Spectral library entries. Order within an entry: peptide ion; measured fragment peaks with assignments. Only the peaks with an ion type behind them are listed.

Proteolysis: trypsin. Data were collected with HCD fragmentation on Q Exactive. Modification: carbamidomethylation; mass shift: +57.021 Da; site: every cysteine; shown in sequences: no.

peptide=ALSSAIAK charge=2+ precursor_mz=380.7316
{129.102, 17} (y1-18)
{130.086, 8} (y1-17)
{147.113, 15} (y1)
{157.134, 100} (a2)
{185.128, 21} (b2)
{200.140, 5} (y2-18)
{201.124, 3} (y2-17)
{218.150, 29} (y2)
{228.098, 18} (internal SSA-18)
{246.109, 19} (internal SSA)
{254.148, 2} (b3-18)
{272.160, 3} (b3)
{331.197, 6} (a4)
{331.235, 8} (y3)
{341.180, 3} (b4-18)
{359.193, 12} (b4)
{371.726, 2} (precursor-18^2)
{402.271, 6} (y4)
{412.218, 3} (b5-18)
{430.228, 6} (b5)
{489.307, 8} (y5)
{576.335, 79} (y6)
{671.416, 3} (y7-18)
{689.413, 5} (y7)
Confidence: very high, 99%